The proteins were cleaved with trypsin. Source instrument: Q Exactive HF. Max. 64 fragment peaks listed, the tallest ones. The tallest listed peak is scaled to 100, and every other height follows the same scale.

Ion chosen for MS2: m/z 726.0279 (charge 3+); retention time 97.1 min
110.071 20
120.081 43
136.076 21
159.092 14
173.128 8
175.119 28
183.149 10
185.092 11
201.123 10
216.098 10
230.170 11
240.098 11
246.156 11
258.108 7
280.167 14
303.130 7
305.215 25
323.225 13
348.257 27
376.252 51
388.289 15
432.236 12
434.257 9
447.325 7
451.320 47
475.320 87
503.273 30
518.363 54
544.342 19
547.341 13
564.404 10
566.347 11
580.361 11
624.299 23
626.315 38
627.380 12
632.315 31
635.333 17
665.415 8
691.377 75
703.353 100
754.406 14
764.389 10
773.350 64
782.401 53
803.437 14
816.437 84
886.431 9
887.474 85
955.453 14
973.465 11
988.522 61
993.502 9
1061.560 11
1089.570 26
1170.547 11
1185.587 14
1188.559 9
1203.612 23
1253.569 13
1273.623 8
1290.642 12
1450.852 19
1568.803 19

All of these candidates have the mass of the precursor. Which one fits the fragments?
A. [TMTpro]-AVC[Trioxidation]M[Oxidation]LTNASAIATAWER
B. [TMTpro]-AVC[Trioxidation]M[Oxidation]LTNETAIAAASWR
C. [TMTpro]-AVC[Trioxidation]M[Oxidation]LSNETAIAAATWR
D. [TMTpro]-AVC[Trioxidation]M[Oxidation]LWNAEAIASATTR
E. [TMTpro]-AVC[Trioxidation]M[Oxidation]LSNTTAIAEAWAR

E

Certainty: highly likely
Ions assigned: 159.092 (immonium W), 173.128 (internal LS-CO), 175.119 (y1), 201.123 (internal LS), 216.098 (internal NT), 246.156 (y2), 303.130 (internal SNT), 305.215 (tag ion), 348.257 (a1), 376.252 (b1), 432.236 (y3), 447.325 (a2), 475.320 (b2), 503.273 (y4), 626.315 (b3), 632.315 (y5), 703.353 (y6), 773.350 (b4), 816.437 (y7), 886.431 (b5), 887.474 (y8), 955.453 (b6-H2O), 973.465 (b6), 988.522 (y9), 1089.570 (y10), 1170.547 (b8-H2O), 1188.559 (b8), 1203.612 (y11), 1273.623 (y12-NH3), 1290.642 (y12)